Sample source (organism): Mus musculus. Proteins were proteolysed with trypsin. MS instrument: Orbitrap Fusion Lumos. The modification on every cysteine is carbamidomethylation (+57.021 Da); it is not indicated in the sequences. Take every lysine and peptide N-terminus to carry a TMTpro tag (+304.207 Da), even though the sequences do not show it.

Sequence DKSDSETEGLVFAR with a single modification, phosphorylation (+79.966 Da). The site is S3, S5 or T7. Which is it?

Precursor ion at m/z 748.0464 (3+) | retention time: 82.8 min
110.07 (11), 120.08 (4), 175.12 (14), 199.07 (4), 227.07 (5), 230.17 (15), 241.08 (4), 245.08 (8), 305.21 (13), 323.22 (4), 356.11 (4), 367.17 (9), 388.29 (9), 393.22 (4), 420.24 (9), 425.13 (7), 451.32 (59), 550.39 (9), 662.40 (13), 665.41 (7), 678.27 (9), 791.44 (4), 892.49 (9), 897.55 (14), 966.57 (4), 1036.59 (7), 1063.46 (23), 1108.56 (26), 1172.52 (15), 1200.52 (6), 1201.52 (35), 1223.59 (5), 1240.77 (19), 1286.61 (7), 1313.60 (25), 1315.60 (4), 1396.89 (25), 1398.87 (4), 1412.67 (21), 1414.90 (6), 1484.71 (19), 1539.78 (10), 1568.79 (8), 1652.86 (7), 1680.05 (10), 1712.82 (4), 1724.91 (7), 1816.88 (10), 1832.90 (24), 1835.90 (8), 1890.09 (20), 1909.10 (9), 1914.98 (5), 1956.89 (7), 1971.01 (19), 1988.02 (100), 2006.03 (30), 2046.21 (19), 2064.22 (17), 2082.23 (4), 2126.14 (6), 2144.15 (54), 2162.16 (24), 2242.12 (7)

Checked against y10 at 1108.56 and y11 at 1223.59: S3 fits, no fit for S5. S3, not T7, is consistent with y8 at 892.49, y10 at 1108.56 and y11 at 1223.59. The modification is located at S3, i.e. DKS[Phospho]DSETEGLVFAR.

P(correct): 99%
Assigned peaks:
mz,ion
175.12,y1
393.22,y3
662.40,y6
791.44,y7
892.49,y8
1108.56,y10
1223.59,y11
420.24,b1
1724.91,y13-H3PO4
1036.59,b4-H3PO4
1539.78,b9-H3PO4
1652.86,b10-H3PO4
2242.12,prec
120.08,F immonium
305.21,cleaved tag